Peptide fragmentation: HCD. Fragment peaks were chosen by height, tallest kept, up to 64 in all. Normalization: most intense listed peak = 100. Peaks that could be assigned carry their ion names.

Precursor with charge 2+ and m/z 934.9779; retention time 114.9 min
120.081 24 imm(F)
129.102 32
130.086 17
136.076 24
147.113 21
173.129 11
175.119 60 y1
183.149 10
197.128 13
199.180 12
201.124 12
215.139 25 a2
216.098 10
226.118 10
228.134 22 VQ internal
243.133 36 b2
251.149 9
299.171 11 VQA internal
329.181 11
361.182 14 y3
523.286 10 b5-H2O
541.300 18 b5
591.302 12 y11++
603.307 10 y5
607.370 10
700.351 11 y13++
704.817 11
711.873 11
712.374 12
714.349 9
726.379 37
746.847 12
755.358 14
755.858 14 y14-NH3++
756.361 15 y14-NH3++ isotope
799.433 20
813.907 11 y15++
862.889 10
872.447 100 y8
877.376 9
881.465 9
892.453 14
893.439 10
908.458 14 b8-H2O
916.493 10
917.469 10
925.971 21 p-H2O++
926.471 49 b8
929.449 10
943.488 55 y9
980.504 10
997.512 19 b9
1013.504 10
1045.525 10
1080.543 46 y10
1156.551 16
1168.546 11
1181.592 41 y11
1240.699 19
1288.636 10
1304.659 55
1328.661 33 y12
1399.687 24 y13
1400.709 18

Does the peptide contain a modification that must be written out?
Nope.

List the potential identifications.
ELVQAFTHAPATLEADR
Match confidence: 0.99

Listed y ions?
y1, y3, y5, y8, y9, y10, y11, y12, y13 and y15.

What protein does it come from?
Activator of 90 kDa heat shock protein ATPase homolog 1 (AHSA1, O95433), residues 230 to 246.

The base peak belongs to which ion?
The m/z 872.447 peak is y8, meaning the last 8 residues (PATLEADR), charge 1+.

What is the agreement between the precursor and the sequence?
Theory gives m/z 934.9787; the error is then -0.8 ppm.